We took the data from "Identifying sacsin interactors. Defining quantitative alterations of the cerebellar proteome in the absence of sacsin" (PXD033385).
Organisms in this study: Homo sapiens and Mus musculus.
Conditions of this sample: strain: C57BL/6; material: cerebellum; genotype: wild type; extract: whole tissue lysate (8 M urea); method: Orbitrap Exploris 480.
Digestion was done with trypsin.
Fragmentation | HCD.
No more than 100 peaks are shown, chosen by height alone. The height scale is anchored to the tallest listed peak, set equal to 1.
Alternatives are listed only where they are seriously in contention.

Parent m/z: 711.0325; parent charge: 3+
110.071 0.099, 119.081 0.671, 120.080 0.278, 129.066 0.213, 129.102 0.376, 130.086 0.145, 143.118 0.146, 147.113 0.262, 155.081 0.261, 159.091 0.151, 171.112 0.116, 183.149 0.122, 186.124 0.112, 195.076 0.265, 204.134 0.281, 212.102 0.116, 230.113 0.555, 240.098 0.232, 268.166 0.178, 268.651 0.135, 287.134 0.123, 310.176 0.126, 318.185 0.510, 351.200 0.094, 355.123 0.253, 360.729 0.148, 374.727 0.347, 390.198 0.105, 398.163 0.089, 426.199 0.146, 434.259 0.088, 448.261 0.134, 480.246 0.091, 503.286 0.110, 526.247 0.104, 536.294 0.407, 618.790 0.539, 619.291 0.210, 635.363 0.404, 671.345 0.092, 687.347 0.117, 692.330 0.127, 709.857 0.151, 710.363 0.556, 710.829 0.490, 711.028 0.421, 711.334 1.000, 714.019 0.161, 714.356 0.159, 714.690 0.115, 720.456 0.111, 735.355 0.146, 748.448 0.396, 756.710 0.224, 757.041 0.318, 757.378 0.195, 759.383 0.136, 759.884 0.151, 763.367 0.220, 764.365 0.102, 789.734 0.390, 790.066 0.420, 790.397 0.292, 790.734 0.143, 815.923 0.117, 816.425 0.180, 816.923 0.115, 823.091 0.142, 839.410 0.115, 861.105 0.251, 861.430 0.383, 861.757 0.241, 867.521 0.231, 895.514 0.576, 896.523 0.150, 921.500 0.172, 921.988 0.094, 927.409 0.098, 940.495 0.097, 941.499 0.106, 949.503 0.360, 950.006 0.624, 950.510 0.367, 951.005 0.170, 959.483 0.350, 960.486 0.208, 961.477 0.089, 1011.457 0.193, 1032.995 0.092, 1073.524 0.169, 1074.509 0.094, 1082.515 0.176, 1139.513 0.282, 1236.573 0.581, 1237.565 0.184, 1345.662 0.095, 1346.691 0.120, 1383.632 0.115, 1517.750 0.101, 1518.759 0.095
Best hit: RLEHVIFPGAGDEAISEYK - firm, 99%
Chemical formula: C96H147N25O30 | Precursor error: +0.5 ppm | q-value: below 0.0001 | Measured neutral mass: 2130.076 Da
Assigned peaks: y1 147.113 | y2 310.176 | y4 526.247 | y7 839.410 | y9 1011.457 | y11 1139.513 | y12 1236.573 | y12 2+ 618.790 | y13 1383.632 | y13 2+ 692.330 | b4 536.294 | b4 2+ 268.651 | b5 635.363 | b5 2+ 318.185 | b6 748.448 | b6 2+ 374.727 | b7 895.514 | b7 2+ 448.261 | y1-H2O 129.102 | y1-NH3 130.086 | a6 720.456 | a7 867.521 | prec 3+ 711.028 | imm(H) 110.071 | imm(F) 120.080 | y12 2+ isotope 619.291 | b7 isotope 896.523
Likely co-fragmented peptide: TQGPILTASGKNPVMELNEK, 3+, precursor 709.71. Ions: b2 230.113 | b3 287.134 | y3 390.198 | y6 763.367 | y8 959.483 | y9 1073.524